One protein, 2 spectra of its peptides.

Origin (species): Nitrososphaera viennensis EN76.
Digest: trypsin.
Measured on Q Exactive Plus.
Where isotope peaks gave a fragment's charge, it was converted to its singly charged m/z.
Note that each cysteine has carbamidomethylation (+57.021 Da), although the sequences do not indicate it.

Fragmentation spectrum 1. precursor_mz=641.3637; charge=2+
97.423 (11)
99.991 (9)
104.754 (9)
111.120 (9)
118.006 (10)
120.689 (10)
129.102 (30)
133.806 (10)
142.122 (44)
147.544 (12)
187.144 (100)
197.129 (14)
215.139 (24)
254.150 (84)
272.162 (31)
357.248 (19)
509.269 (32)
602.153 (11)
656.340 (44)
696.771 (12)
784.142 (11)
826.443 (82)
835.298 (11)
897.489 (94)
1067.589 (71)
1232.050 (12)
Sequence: LTGLAGLFSGFAK
Est. probability: 0.99
Marked peaks:
97.423 (11) "none"
99.991 (9) "none"
104.754 (9) "none"
111.120 (9) "none"
118.006 (10) "none"
120.689 (10) "none"
129.102 (30) "y1-H2O"
133.806 (10) "none"
142.122 (44) "none"
147.544 (12) "none"
187.144 (100) "a2"
197.129 (14) "b2-H2O"
215.139 (24) "b2"
254.150 (84) "b3-H2O"
272.162 (31) "b3"
357.248 (19) "none"
509.269 (32) "y5"
602.153 (11) "none"
656.340 (44) "y6"
696.771 (12) "none"
784.142 (11) "none"
826.443 (82) "y8"
835.298 (11) "none"
897.489 (94) "y9"
1067.589 (71) "y11"
1232.050 (12) "none"

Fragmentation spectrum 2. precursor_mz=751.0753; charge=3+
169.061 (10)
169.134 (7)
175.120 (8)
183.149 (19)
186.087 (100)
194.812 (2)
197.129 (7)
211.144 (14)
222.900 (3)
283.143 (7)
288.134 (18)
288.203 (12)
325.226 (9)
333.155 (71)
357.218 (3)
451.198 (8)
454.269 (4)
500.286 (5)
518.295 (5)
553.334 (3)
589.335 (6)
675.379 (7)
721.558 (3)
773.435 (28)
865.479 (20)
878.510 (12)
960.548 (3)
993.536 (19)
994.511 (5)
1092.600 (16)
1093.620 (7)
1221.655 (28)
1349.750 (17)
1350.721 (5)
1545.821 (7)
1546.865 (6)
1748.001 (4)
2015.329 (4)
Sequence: ANFYPLPVKEVQLYATELR
Est. probability: 0.99
Marked peaks:
169.061 (10) "b2-NH3"
169.134 (7) "internal PV-CO"
175.120 (8) "y1"
183.149 (19) "internal PL-CO"
186.087 (100) "b2"
194.812 (2) "none"
197.129 (7) "internal PV"
211.144 (14) "internal PL"
222.900 (3) "none"
283.143 (7) "none"
288.134 (18) "none"
288.203 (12) "y2"
325.226 (9) "internal PVK"
333.155 (71) "b3"
357.218 (3) "none"
451.198 (8) "none"
454.269 (4) "internal PVKE"
500.286 (5) "y4-H2O"
518.295 (5) "y4"
553.334 (3) "internal PVKEV"
589.335 (6) "y5"
675.379 (7) "y11^2+"
721.558 (3) "none"
773.435 (28) "y13^2+"
865.479 (20) "y7"
878.510 (12) "y15^2+"
960.548 (3) "none"
993.536 (19) "y8"
994.511 (5) "none"
1092.600 (16) "y9"
1093.620 (7) "none"
1221.655 (28) "y10"
1349.750 (17) "y11"
1350.721 (5) "none"
1545.821 (7) "none"
1546.865 (6) "none"
1748.001 (4) "none"
2015.329 (4) "none"

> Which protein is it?
Putative arsenical pump-driving ATPase ArsA (arsA, A0A060HJ98).

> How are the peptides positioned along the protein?
LTGLAGLFSGFAK (156-168), ANFYPLPVKEVQLYATELR (270-288).

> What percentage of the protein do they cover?
32 of 391 residues (8%).